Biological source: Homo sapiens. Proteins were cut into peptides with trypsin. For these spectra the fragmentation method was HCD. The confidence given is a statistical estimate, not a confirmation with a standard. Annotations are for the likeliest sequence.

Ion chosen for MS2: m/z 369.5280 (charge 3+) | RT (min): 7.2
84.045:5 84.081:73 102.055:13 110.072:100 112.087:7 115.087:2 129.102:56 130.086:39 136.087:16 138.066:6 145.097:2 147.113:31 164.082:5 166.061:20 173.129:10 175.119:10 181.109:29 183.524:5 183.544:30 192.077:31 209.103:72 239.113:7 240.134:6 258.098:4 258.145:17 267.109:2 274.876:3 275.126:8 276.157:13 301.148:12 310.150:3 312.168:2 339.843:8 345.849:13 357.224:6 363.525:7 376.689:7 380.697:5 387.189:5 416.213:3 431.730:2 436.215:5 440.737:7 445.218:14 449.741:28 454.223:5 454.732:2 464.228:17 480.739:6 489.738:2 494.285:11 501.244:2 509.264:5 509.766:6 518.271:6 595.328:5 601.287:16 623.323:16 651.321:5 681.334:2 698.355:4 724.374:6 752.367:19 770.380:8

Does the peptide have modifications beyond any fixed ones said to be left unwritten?
No, nothing to report.

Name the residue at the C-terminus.
Lysine (K).

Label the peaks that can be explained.
  147.113 y1
  276.157 y2
  698.355 y5
  449.741 y7(2+)
  518.271 y8(2+)
  345.849 y8(3+)
  209.103 b2
  310.150 b3
  416.213 b7(2+)
  480.739 b8(2+)
  129.102 y1-H2O
  130.086 y1-NH3
  258.145 y2-H2O
  387.189 y3-H2O
  681.334 y5-NH3
  440.737 y7-H2O(2+)
  509.264 y8-H2O(2+)
  509.766 y8-NH3(2+)
  181.109 a2
  363.525 p-H2O(3+)
  239.113 internal HT
  267.109 internal HE
  357.224 internal TVR
  494.285 internal HTVR
  84.045 E-H2O immonium
  84.081 K-NH3 immonium
  102.055 E immonium
  110.072 H immonium
  112.087 R-NH3 immonium

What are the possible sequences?
AHTVRHEEK, 99%